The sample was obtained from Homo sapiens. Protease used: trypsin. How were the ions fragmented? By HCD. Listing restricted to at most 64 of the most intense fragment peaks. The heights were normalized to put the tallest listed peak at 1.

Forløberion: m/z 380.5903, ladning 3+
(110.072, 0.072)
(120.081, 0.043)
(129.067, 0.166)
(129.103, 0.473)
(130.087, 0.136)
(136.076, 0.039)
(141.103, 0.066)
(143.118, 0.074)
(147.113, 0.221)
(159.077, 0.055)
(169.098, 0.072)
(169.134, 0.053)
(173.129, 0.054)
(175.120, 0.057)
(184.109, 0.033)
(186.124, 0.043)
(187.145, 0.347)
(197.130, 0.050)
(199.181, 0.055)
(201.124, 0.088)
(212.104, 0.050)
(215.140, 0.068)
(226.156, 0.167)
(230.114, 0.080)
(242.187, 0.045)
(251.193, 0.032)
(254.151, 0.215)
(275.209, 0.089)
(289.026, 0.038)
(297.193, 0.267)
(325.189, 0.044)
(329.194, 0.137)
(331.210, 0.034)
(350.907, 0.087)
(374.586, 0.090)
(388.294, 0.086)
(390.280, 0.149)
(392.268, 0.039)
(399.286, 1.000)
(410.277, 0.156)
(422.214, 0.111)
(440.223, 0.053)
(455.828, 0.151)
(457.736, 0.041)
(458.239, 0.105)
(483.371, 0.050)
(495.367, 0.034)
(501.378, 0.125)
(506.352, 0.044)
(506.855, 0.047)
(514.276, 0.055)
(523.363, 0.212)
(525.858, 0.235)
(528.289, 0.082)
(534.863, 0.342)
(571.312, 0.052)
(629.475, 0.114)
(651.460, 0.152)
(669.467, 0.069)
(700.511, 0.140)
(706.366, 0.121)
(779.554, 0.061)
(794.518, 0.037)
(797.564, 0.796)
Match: AGTLPAKLLKK
Chance of being right: 0.99
Mods: none; Elemental formula: C53H98N14O13; Calculated mass: 1138.7438 Da; Precursor mass error: +4.6 ppm; Intensity explained: 72%; Bonds covered: 10 of 10; Source protein: Prostaglandin reductase 3 (PTGR3, Q8N4Q0); Organism: Homo sapiens
Ions assigned: b2 = 129.07; y1-H2O = 129.10; y1-NH3 = 130.09; internal PA-CO = 141.10; y1 = 147.11; internal GT = 159.08; internal PA = 169.10; internal TL-CO = 187.15; internal TL-H2O = 197.13; b3-H2O = 212.10; internal TL = 215.14; b3 = 230.11; internal KL = 242.19; y4 2+ = 251.19; y2 = 275.21; internal PAK = 297.19; b4-H2O = 325.19; prec-H2O 3+ = 374.59; y3 = 388.29; y7 2+ = 399.29; internal LPAK = 410.28; y8 2+ = 455.83; y4-H2O = 483.37; y4 = 501.38; y9 2+ = 506.35; y9 2+ isotope = 506.86; internal PAKLL = 523.36; y10-H2O 2+ = 525.86; y10 2+ = 534.86; y5 = 629.48; internal PAKLLK = 651.46; y6 = 700.51; y7 = 797.56